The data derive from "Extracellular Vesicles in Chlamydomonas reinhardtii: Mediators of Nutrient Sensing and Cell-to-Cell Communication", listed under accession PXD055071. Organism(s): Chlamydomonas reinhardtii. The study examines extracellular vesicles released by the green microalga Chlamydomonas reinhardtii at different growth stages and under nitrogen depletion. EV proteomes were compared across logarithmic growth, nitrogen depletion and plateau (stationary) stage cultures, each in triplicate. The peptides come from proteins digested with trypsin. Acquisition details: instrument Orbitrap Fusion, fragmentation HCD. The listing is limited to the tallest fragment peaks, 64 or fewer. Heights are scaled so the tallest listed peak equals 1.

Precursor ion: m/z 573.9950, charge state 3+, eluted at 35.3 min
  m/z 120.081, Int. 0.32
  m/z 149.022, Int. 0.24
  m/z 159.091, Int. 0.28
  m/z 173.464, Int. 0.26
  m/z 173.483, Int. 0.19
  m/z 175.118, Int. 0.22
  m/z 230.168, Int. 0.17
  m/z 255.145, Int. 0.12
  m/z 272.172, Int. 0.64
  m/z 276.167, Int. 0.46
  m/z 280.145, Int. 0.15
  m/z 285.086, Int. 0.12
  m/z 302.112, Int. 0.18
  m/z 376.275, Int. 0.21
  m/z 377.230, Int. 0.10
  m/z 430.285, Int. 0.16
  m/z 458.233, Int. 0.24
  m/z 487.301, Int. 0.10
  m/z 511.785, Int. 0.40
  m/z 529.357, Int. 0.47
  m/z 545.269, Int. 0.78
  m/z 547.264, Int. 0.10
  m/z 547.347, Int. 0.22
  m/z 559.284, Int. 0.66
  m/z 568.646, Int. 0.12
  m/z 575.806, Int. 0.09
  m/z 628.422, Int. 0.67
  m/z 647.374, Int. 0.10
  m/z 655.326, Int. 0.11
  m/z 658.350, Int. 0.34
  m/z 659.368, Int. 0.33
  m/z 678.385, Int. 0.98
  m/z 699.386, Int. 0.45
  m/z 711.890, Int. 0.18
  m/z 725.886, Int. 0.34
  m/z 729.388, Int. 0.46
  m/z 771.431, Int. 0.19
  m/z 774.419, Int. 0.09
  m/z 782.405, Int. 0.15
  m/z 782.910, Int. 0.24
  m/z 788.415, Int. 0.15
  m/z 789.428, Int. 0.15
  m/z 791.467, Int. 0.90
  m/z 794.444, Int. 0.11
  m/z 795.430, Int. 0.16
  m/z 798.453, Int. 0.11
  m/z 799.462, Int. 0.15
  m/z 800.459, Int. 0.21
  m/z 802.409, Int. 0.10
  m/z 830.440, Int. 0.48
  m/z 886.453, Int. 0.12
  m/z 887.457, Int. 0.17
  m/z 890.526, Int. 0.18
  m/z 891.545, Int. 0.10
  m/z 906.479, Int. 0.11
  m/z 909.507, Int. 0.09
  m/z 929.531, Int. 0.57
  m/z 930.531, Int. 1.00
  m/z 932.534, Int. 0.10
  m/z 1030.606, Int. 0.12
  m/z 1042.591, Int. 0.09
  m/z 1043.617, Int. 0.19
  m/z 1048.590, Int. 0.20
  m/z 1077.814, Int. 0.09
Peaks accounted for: y1 = 175.118, y2 = 276.167, y5 = 559.284, y5^2+ = 280.145, y7 = 729.388, y8 = 830.440, y10 = 1042.591, b3 = 547.347, b4 = 678.385, b5 = 791.467, b6 = 890.526, b8-H2O = 1030.606, Imm-F = 120.081, whole tag = 230.168
Proposed sequence: (tmt)-FIGMLVTGLPADTR (99%)
Chemical formula: C75[13C]4H131N18[15N]O21S
Precursor mass error: +2.3 ppm
Explained intensity: 31%
Organism: Chlamydomonas reinhardtii
Neutral mass: 1718.963 Da
Stretches of unproven order: F1-G3, G8-L9, P10-D12